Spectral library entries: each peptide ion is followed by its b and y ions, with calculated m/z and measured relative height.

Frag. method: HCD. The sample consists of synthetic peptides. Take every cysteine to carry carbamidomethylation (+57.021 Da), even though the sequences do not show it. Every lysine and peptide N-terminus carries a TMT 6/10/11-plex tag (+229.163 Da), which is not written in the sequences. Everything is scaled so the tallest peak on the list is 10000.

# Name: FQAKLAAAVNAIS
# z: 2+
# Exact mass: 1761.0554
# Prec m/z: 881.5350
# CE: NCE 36
| peak_mz | Abund | annotation |
| ---: | ---: | ---: |
| 219.134 | 300 | y2 |
| 377.239 | 700 | b1 |
| 505.297 | 600 | b2 |
| 559.360 | 2900 | b6++ |
| 576.334 | 300 | b3 |
| 594.879 | 5498 | b7++ |
| 630.397 | 8101 | b8++ |
| 679.932 | 4700 | b9++ |
| 736.953 | 10000 | b10++ |
| 772.472 | 4800 | b11++ |
| 829.014 | 500 | b12++ |
| 933.592 | 300 | b4 |
| 1046.676 | 300 | b5 |
| 1117.713 | 400 | b6 |
| 1188.750 | 300 | b7 |
| 1259.788 | 400 | b8 |
| 1358.856 | 100 | b9 |

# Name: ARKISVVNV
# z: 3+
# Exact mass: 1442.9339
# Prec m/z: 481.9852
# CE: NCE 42
| peak_mz | Abund | annotation |
| ---: | ---: | ---: |
| 118.086 | 2307 | y1 |
| 229.158 | 615 | b2++ |
| 232.129 | 2461 | y2 |
| 301.207 | 615 | b1 |
| 407.787 | 1077 | b3++ |
| 457.308 | 923 | b2 |
| 464.329 | 2153 | b4++ |
| 507.845 | 10000 | b5++ |
| 557.379 | 8462 | b6++ |
| 572.374 | 154 | y8++ |
| 606.913 | 3076 | b7++ |
| 663.935 | 2153 | b8++ |
| 1113.751 | 308 | b6 |

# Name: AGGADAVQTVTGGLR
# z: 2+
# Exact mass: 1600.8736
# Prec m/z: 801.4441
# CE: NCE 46
| peak_mz | Abund | annotation |
| ---: | ---: | ---: |
| 175.119 | 5000 | y1 |
| 288.203 | 400 | y2 |
| 301.207 | 2100 | b1 |
| 358.229 | 1000 | b2 |
| 402.246 | 1200 | y4 |
| 415.250 | 1400 | b3 |
| 416.238 | 200 | y8++ |
| 486.287 | 1600 | b4 |
| 503.294 | 1000 | y5 |
| 601.314 | 10000 | b5 |
| 672.351 | 7300 | b6 |
| 703.410 | 500 | y7 |
| 771.420 | 2600 | b7 |
| 831.468 | 300 | y8 |
| 899.478 | 1200 | b8 |
| 930.537 | 200 | y9 |
| 1000.526 | 200 | b9 |
| 1001.574 | 2000 | y10 |
| 1116.601 | 200 | y11 |
| 1301.681 | 200 | y14 |
| 1427.769 | 200 | b14 |

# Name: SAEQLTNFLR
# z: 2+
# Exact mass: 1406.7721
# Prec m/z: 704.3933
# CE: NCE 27
| peak_mz | Abund | annotation |
| ---: | ---: | ---: |
| 175.119 | 10000 | y1 |
| 288.203 | 900 | y2 |
| 317.202 | 3999 | b1 |
| 388.239 | 2300 | b2 |
| 435.271 | 1000 | y3 |
| 517.282 | 5400 | b3 |
| 549.314 | 900 | y4 |
| 645.341 | 5000 | b4 |
| 650.362 | 1899 | y5 |
| 758.425 | 4099 | b5 |
| 763.446 | 1600 | y6 |
| 859.472 | 3000 | b6 |
| 891.505 | 4199 | y7 |
| 973.515 | 4299 | b7 |
| 1020.547 | 2000 | y8 |
| 1091.584 | 3501 | y9 |
| 1120.584 | 3501 | b8 |
| 1233.668 | 3799 | b9 |

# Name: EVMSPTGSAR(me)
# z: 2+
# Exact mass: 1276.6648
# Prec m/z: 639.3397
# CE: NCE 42
| peak_mz | Abund | annotation |
| ---: | ---: | ---: |
| 189.135 | 8999 | y1 |
| 260.172 | 600 | y2 |
| 347.204 | 200 | y3 |
| 359.213 | 10000 | b1 |
| 404.225 | 1000 | y4 |
| 458.281 | 6201 | b2 |
| 505.273 | 500 | y5 |
| 589.322 | 6001 | b3 |
| 602.326 | 2800 | y6 |
| 676.354 | 7900 | b4 |
| 689.358 | 2500 | y7 |
| 820.398 | 3101 | y8 |
| 874.454 | 800 | b6 |
| 919.467 | 3501 | y9 |
| 931.476 | 1000 | b7 |
| 1018.508 | 1300 | b8 |